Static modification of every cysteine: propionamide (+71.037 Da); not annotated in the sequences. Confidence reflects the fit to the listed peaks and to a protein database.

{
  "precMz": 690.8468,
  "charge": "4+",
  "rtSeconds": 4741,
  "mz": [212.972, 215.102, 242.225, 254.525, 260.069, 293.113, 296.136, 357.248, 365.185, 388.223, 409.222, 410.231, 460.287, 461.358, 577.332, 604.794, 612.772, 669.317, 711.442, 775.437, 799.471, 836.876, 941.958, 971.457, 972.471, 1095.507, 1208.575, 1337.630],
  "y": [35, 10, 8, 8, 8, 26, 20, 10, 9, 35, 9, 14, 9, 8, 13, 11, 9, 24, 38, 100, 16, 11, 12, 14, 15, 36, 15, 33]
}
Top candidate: VDIDDHTDLALEYEVSAVPTVLAM(ox)K [fairly high, 90%]
Elemental formula: C121H194N28O43S | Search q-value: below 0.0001 | Source protein: Thioredoxin, mitochondrial (TXN2, Q95108) | Taxon: Bos taurus | Stretches of unproven order: V1-D2, I3-A10, Y13-V18, P19-T20, V21-L22, A23-K25
Peaks accounted for: 215.102 (b_2+), 293.113 (EY internal), 365.185 (y_3+), 388.223 (y_7++), 577.332 (y_5+), 604.794 (b_11++), 669.317 (b_12++), 711.442 (y_7-CH4SO+), 775.437 (y_7+), 1095.507 (b_10+), 1208.575 (b_11+), 1337.630 (b_12+)

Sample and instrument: Sample organism: Bos taurus. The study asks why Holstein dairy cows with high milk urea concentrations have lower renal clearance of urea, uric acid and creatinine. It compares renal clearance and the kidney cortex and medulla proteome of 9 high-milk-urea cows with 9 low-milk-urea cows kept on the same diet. Peptides were generated by digestion with trypsin. The instrument was Q Exactive HF.